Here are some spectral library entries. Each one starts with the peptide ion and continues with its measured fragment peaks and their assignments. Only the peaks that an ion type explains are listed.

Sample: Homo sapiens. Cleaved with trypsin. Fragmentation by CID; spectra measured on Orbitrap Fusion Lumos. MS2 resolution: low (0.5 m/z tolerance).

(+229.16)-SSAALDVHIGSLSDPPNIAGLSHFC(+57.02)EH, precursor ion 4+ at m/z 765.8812
<peaks>
peak_mz 447.31 height 7 label a3
peak_mz 506.06 height 37 label b8++
peak_mz 546.34 height 3 label b4
peak_mz 562.64 height 23 label b9++
peak_mz 591.04 height 9 label b10++
peak_mz 729.34 height 3 label y5
peak_mz 730.45 height 10 label y20+++
peak_mz 740.20 height 100 label y13++
peak_mz 774.50 height 25 label b6
peak_mz 775.49 height 15 label b6 iso1
peak_mz 792.23 height 61 label b14++
peak_mz 816.31 height 6 label y6
peak_mz 873.50 height 17 label b7
peak_mz 874.51 height 11 label b7 iso1
peak_mz 926.58 height 23 label b25+++
peak_mz 969.93 height 31 label y18++
peak_mz 986.55 height 9 label y8
peak_mz 987.52 height 6 label y8 iso1
peak_mz 1026.38 height 12 label y19++
peak_mz 1039.51 height 4 label y9-H2O
peak_mz 1057.52 height 6 label y9
peak_mz 1478.68 height 3 label y13
</peaks>
Confidence: 0.99

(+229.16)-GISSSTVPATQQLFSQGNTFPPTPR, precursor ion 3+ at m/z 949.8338
<peaks>
peak_mz 272.24 height 3 label y2
peak_mz 567.34 height 100 label y5
peak_mz 568.34 height 27 label y5 iso1
peak_mz 714.47 height 7 label y6
peak_mz 750.74 height 11 label b13++
peak_mz 762.46 height 4 label b6
peak_mz 815.51 height 5 label y7
peak_mz 824.15 height 8 label b14++
peak_mz 861.56 height 68 label b7
peak_mz 862.50 height 32 label b7 iso1
peak_mz 929.66 height 5 label y8
peak_mz 986.62 height 6 label y9
peak_mz 1029.58 height 4 label b9
peak_mz 1058.92 height 10 label b19-H2O++
peak_mz 1067.93 height 20 label b19++
peak_mz 1114.63 height 4 label y10
peak_mz 1115.57 height 3 label y10 iso1
peak_mz 1132.45 height 70 label b20-H2O++
peak_mz 1141.57 height 23 label b20++
peak_mz 1201.69 height 4 label y11
peak_mz 1202.69 height 3 label y11 iso1
peak_mz 1258.72 height 3 label b11
peak_mz 1259.73 height 3 label b11 iso1
peak_mz 1499.91 height 3 label b13
peak_mz 1500.86 height 3 label b13 iso1
peak_mz 1646.97 height 5 label b14
peak_mz 1647.90 height 3 label b14 iso1
peak_mz 1715.95 height 3 label b15-H2O
peak_mz 1716.77 height 3 label b15-H2O iso1
</peaks>
Confidence: 0.99

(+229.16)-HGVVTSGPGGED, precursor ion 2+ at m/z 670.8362
<peaks>
peak_mz 367.26 height 5 label b1
peak_mz 456.19 height 3 label y5-H2O
peak_mz 474.21 height 35 label y5
peak_mz 511.32 height 16 label b9++
peak_mz 523.37 height 19 label b3
peak_mz 531.22 height 35 label y6
peak_mz 539.84 height 22 label b10++
peak_mz 604.37 height 100 label b11++ or b4-H2O
peak_mz 618.35 height 21 label y7
peak_mz 622.49 height 51 label b4
peak_mz 661.87 height 23 label precursor-H2O++
peak_mz 701.31 height 2 label y8-H2O
peak_mz 705.52 height 11 label b5-H2O
peak_mz 719.31 height 24 label y8
peak_mz 723.50 height 25 label b5
peak_mz 792.49 height 12 label b6-H2O
peak_mz 810.51 height 29 label b6
peak_mz 818.43 height 8 label y9
peak_mz 849.55 height 6 label b7-H2O
peak_mz 867.59 height 43 label b7
peak_mz 974.48 height 5 label y11
peak_mz 1021.63 height 3 label b9
peak_mz 1078.60 height 4 label b10
</peaks>
Confidence: 0.99